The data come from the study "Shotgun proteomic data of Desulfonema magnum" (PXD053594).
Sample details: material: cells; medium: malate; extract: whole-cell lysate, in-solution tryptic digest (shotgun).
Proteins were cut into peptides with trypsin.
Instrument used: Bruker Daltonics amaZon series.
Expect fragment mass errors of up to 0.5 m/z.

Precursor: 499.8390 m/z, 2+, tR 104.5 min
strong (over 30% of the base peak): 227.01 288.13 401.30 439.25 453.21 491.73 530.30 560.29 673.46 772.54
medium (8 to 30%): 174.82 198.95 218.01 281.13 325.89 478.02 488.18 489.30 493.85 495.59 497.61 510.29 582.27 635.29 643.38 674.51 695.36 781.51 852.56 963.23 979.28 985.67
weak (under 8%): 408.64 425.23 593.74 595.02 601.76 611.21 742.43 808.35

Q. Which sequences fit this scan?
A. ILVLASALAK
Confidence: 99%

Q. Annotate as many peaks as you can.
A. {"y8": 772.54, "precursor-NH3++": 491.73, "b4": 439.25, "y6": 560.29, "b2": 227.01, "y7": 673.46, "b5": 510.29, "y5": 489.30, "b8": 781.51, "b9": 852.56, "y7 isotope": 674.51, "y6++": 281.13, "y2": 218.01}

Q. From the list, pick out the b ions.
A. b2, b4, b5, b8 and b9.

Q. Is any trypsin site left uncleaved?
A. No, none.